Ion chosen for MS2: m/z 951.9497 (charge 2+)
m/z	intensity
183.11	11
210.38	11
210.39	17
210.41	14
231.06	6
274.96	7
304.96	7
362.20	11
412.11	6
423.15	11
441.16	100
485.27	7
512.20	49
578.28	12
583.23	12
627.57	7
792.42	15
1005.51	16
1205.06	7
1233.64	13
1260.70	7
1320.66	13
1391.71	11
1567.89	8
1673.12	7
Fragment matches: 362.20 = y3 +SQK | 578.28 = y5 +TD | 792.42 = y7 +TL | 1005.51 = y9 +NV | 1233.64 = y11 +DL | 1320.66 = y12 +S | 1391.71 = y13 +A | 441.16 = b4 | 512.20 = b5 +A | 583.23 = b6 +A | 423.15 = b4-H2O | 183.11 = a2 | 231.06 = internal DD
Best match: [Gln->pyro-Glu]-QVDDAASDLNVTLTDSQK
Conf.: 90%
Mods: cyclisation to pyroglutamate on the N-terminus | Calculated monoisotopic mass: 1901.8854 Da | Precursor mass error: -0.3 ppm | Share of listed intensity explained: 72% | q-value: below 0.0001 | Protein match: Uncharacterized protein YpuA (ypuA, P31847) | Protein's organism: Bacillus subtilis | Measured neutral mass: 1901.885 Da

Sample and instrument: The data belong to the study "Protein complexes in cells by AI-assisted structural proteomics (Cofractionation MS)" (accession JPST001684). The sample was taken from Bacillus subtilis subsp. subtilis str. 168. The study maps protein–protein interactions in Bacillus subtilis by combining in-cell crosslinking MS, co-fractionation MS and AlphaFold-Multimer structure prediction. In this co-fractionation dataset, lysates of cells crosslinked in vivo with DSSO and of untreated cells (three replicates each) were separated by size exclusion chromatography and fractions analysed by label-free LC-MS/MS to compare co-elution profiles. Experimental condition: strain: 168. The proteins were cleaved with trypsin. Measurements were performed with Q Exactive as the instrument.